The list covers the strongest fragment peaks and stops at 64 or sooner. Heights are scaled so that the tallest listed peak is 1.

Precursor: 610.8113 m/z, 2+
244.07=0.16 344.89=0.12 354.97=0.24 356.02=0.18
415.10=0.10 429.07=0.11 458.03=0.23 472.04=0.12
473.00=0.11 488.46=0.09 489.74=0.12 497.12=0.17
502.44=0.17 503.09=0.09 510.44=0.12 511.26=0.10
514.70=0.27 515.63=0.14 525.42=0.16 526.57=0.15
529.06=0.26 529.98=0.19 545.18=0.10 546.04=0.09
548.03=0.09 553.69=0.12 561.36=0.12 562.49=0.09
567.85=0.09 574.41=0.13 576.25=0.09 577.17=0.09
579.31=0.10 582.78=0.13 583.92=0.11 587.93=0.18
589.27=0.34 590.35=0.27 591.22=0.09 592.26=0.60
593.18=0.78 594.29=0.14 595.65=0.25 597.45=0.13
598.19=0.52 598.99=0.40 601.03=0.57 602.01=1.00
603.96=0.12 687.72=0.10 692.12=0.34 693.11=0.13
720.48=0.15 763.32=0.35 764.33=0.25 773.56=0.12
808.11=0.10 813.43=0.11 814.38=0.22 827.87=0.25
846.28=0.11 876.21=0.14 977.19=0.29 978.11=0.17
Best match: DTQLAGYDIPK, firm
Modified residues: none; Elemental formula: C54H85N13O19; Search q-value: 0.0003; Source protein: Cytochrome P450 (KP509_26G020300, A0A8T2RK63); Location: 397-407; Species: Ceratopteris richardii
Fragment assignments:
244.07=0.16[y_2] 344.89=0.12[b_3] 354.97=0.24[?] 356.02=0.18[?]
415.10=0.10[?] 429.07=0.11[?] 458.03=0.23[b_4] 472.04=0.12[y_4]
473.00=0.11[?] 488.46=0.09[?] 489.74=0.12[?] 497.12=0.17[?]
502.44=0.17[?] 503.09=0.09[?] 510.44=0.12[?] 511.26=0.10[?]
514.70=0.27[?] 515.63=0.14[?] 525.42=0.16[?] 526.57=0.15[?]
529.06=0.26[b_5] 529.98=0.19[?] 545.18=0.10[?] 546.04=0.09[?]
548.03=0.09[?] 553.69=0.12[?] 561.36=0.12[?] 562.49=0.09[?]
567.85=0.09[?] 574.41=0.13[?] 576.25=0.09[?] 577.17=0.09[?]
579.31=0.10[?] 582.78=0.13[?] 583.92=0.11[?] 587.93=0.18[?]
589.27=0.34[?] 590.35=0.27[?] 591.22=0.09[?] 592.26=0.60[?]
593.18=0.78[?] 594.29=0.14[?] 595.65=0.25[?] 597.45=0.13[?]
598.19=0.52[?] 598.99=0.40[?] 601.03=0.57[?] 602.01=1.00[parent-H2O(2+)]
603.96=0.12[?] 687.72=0.10[?] 692.12=0.34[y_6] 693.11=0.13[y_6 13C]
720.48=0.15[?] 763.32=0.35[y_7] 764.33=0.25[?] 773.56=0.12[?]
808.11=0.10[?] 813.43=0.11[?] 814.38=0.22[?] 827.87=0.25[?]
846.28=0.11[b_8-H2O] 876.21=0.14[y_8] 977.19=0.29[b_9] 978.11=0.17[b_9 13C]

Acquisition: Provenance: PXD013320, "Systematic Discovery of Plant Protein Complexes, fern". The sample was sourced from Ceratopteris richardii. Recorded for this sample: run type: fraction series; material: frond extract; extract: native extract, size exclusion chromatography. Digest: trypsin. For these measurements the instrument was Orbitrap Fusion. Fragment m/z values are accurate only to about 0.5.